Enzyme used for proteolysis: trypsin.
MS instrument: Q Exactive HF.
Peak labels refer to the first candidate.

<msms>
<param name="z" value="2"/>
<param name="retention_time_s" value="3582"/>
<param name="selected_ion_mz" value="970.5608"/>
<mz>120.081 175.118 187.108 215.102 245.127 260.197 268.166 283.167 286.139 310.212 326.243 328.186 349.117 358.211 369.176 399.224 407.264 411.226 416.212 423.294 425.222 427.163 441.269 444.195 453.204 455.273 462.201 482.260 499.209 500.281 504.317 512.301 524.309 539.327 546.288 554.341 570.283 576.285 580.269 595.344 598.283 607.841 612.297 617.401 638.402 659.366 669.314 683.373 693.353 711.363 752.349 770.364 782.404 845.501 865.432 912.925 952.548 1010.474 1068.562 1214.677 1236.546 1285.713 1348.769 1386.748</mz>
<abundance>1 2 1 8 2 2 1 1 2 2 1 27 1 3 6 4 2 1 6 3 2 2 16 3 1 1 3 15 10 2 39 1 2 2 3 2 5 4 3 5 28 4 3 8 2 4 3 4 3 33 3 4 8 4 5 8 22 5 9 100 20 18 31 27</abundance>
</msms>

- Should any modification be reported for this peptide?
  No modification to report.

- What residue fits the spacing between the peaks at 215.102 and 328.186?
  Peak-to-peak difference 113.084; matches leucine or isoleucine (L/I), residue mass 113.084.

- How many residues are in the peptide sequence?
  Residues: 19.

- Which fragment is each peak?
  260.197,y2 +LK
407.264,y3 +F
504.317,y4 +P
617.401,y5 +I
1214.677,y12
607.841,y12(2+)
1285.713,y13 +A
1386.748,y14 +T
215.102,b2 +DV
328.186,b3 +L
441.269,b4 +I
187.108,a2
245.127,int PF
310.212,int VIP
326.243,int VLI
358.211,int IPF
120.081,imm F

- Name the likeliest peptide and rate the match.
  DVLIITAPGSGAEVIPFLK (very high)